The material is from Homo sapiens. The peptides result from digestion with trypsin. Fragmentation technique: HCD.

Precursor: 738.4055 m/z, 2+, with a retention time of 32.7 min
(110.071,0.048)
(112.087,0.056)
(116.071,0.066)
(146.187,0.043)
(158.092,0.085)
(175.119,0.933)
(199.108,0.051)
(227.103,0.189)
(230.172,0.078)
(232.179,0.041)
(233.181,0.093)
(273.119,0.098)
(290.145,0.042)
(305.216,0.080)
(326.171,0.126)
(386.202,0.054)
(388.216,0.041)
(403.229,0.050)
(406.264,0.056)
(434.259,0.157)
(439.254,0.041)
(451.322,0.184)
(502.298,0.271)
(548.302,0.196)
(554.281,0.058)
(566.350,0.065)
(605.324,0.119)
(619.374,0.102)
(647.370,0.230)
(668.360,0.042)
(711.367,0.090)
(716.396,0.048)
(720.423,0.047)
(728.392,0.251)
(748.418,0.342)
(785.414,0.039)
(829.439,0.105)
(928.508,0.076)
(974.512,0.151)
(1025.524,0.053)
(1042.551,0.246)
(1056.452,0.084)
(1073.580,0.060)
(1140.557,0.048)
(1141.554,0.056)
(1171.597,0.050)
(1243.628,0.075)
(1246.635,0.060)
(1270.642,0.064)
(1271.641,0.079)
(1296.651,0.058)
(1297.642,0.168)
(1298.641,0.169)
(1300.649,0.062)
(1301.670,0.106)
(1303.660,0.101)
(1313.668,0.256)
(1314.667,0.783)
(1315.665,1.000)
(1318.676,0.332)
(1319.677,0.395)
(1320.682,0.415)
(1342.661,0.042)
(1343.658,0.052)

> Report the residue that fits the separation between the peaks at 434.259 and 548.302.
The observed gap, 114.043, agrees with the residue mass of asparagine (N), 114.043.

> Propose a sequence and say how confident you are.
[TMTpro]-ENVTPEVLDR
Estimated probability: 99%
Not ruled out: none

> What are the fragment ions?
* 112.09 = imm. R-17
* 158.09 = y1-17
* 175.12 = y1
* 273.12 = y2-17
* 290.15 = y2
* 305.22 = intact tag
* 326.17 = internal PEV
* 386.20 = y3-17
* 403.23 = y3
* 406.26 = a1
* 434.26 = b1
* 439.25 = internal PEVL
* 502.30 = y4
* 548.30 = b2
* 554.28 = internal PEVLD
* 619.37 = a3
* 647.37 = b3
* 711.37 = y6-17
* 720.42 = a4
* 728.39 = y6
* 748.42 = b4
* 829.44 = y7
* 928.51 = y8
* 974.51 = b6
* 1025.52 = y9-17
* 1042.55 = y9
* 1073.58 = b7

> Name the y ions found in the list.
y1, y2, y3, y4, y6, y7, y8 and y9.